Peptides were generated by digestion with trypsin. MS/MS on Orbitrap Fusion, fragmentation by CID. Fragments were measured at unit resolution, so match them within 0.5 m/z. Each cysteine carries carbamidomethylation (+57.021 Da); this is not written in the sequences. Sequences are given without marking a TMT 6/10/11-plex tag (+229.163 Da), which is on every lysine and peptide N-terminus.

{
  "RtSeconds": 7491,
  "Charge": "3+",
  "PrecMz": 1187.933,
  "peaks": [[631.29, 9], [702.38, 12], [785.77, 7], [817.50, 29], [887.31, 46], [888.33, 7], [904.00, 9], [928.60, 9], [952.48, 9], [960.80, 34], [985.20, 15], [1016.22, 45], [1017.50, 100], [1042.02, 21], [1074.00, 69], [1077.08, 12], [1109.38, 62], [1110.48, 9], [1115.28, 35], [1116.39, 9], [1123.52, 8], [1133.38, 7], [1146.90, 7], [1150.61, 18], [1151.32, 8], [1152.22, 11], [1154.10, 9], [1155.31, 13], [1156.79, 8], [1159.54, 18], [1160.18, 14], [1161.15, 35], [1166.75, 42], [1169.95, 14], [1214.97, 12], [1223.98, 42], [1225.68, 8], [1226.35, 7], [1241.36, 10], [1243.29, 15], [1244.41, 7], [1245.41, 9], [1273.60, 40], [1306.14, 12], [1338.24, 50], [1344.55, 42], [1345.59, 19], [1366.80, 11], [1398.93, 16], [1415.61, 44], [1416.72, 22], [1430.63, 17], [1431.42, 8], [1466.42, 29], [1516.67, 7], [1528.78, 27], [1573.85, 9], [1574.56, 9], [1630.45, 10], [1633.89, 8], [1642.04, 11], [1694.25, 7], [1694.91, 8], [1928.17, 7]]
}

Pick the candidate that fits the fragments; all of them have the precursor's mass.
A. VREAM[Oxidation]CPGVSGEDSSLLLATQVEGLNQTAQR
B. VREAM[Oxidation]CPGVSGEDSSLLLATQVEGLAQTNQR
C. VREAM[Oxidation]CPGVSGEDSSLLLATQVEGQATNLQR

C
Counting the matched b and y ions gives 25 for A, 25 for B and 31 for C.

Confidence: 99%
Fragment ions: y5 (631.29); y6 (702.38); b13 2+ (817.50); y8 (887.31); y8 iso1 (888.33); b16 2+ (960.80); y9 (1016.22); b17 2+ (1017.50); b18 2+ (1074.00); b19 2+ (1109.38); y10 or y21 2+ (1115.28); b20 2+ (1160.18); b21-H2O 2+ (1214.97); b21 2+ (1223.98); y11-NH3 (1226.35); y11 (1243.29); y11 iso1 (1244.41); b9 (1245.41); b22 2+ (1273.60); b23 2+ (1338.24); y12 (1344.55); y12 iso1 (1345.59); b24 2+ (1366.80); y13 (1415.61); y13 iso1 (1416.72); b26 2+ (1466.42); b27 2+ (1516.67); y14 (1528.78); b28 2+ (1573.85); b29 2+ (1630.45); b30 2+ (1694.25)